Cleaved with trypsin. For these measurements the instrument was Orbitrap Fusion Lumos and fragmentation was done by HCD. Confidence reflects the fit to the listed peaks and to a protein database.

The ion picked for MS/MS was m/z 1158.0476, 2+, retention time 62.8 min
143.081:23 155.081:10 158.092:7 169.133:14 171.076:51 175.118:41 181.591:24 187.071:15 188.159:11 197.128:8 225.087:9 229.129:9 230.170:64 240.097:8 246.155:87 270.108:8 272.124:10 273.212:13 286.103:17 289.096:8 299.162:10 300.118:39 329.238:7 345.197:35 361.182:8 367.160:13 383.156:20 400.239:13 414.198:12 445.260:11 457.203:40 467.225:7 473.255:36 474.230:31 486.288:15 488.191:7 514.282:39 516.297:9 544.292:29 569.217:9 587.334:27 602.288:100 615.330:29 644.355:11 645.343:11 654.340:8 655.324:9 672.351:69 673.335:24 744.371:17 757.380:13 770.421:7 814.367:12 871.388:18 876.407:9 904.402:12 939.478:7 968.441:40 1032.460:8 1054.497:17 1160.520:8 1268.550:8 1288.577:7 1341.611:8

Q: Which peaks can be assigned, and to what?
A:
| m/z | ion |
|---|---|
| 175.12 | y1 +R |
| 246.16 | y2 +A |
| 361.18 | y3 +D |
| 757.38 | y7 |
| 345.20 | b1 +[TMT6plex]-D |
| 473.26 | b2 +Q |
| 544.29 | b3 +A |
| 673.34 | b4 +E |
| 744.37 | b5 +A |
| 904.40 | b6 +C[Carbamidomethyl] |
| 1032.46 | b7 +Q |
| 1160.52 | b8 +Q |
| 1288.58 | b9 +Q |
| 158.09 | y1-NH3 |
| 229.13 | y2-NH3 |
| 655.32 | b4-H2O |
| 445.26 | a2 |
| 516.30 | a3 |
| 645.34 | a4 |
| 876.41 | a6 |
| 272.12 | internal AEA |
| 488.19 | internal AC[Carbamidomethyl]QQ |
| 230.17 | whole tag |

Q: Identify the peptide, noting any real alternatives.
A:
#1 [TMT6plex]-DQAEAC[Carbamidomethyl]QQQQAAPVEADAR: 0.99

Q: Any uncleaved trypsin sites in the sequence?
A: Missed cleavages: none.